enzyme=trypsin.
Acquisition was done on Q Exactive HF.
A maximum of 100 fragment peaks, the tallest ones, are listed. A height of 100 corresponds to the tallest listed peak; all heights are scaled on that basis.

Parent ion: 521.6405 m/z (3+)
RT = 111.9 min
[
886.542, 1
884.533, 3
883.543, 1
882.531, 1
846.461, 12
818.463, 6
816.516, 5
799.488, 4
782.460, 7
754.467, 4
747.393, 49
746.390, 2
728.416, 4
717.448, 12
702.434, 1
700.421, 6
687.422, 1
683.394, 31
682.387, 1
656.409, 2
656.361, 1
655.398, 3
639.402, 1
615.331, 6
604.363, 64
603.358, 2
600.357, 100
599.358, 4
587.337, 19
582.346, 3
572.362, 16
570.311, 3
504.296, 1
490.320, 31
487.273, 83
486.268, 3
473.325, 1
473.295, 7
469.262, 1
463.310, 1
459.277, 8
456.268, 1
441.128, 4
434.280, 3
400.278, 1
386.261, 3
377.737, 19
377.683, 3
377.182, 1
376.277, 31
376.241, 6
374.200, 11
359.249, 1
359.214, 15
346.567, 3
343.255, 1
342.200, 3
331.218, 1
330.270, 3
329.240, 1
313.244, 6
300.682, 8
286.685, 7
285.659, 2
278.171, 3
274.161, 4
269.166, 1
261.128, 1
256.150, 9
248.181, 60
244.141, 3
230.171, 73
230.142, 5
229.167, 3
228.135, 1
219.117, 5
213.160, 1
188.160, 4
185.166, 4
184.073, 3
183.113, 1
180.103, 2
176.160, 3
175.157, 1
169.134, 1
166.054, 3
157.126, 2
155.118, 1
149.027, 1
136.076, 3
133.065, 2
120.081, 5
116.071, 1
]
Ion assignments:
| m/z | ion |
|---|---|
| 376.28 | y1 +K[TMT6plex] |
| 490.32 | y2 +N |
| 604.36 | y3 +N |
| 717.45 | y4 +L |
| 816.52 | y5 +V |
| 359.21 | b1 +[TMT6plex]-E |
| 487.27 | b2 +Q |
| 600.36 | b3 +I |
| 747.39 | b4 +M[Oxidation] |
| 846.46 | b5 +V |
| 359.25 | y1-NH3 |
| 473.30 | y2-NH3 |
| 587.34 | y3-NH3 |
| 700.42 | y4-NH3 |
| 799.49 | y5-NH3 |
| 469.26 | b2-H2O |
| 582.35 | b3-H2O |
| 683.39 | b4-CH4SO |
| 782.46 | b5-CH4SO |
| 331.22 | a1 |
| 459.28 | a2 |
| 572.36 | a3 |
| 818.46 | a5 |
| 185.17 | int(VL-CO) |
| 213.16 | int(VL) |
| 228.14 | int(LN) |
| 261.13 | int(IM[Oxidation]) |
| 230.17 | cleaved tag |
Proposed peptide: [TMT6plex]-EQIM[Oxidation]VLNNK[TMT6plex], 99%
Monoisotopic mass: 1561.8904 Da | Error: +6.0 ppm | Cleavages seen: 8 of 8 | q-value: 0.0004 | Precursor neutral mass: 1561.900 Da